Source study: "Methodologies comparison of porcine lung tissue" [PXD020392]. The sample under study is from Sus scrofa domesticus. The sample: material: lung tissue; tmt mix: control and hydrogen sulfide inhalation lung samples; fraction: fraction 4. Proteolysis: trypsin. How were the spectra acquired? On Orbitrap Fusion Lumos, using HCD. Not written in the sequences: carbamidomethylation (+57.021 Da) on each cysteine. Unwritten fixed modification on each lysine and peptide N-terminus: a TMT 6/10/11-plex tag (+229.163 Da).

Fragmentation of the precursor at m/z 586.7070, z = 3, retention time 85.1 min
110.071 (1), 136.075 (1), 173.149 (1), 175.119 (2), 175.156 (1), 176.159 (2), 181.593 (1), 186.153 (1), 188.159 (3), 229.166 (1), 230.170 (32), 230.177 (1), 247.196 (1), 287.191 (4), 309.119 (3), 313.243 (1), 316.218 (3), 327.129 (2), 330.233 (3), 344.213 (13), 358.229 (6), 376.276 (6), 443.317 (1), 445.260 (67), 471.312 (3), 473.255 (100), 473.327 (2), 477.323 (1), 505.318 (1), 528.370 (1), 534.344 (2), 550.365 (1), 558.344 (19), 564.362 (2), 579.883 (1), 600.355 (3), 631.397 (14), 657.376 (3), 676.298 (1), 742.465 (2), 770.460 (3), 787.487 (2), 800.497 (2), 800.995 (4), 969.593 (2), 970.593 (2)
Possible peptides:
1. QLEGLKPGTK (confidence 99%)
Molecular formula: C71[13C]12H143N16[15N]3O21
Calculated mass: 1757.1020 Da
Precursor mass error: -1.6 ppm
Cleavages seen: 9 of 9
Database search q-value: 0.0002
Residues whose order the peaks leave open: none
Annotation:
mz,ion
376.28,y1
477.32,y2
534.34,y3
631.40,y4
579.88,y7++
358.23,b1
471.31,b2
600.36,b3
657.38,b4
770.46,b5
564.36,b6++
330.23,a1
443.32,a2
742.47,a5
230.17,cleaved tag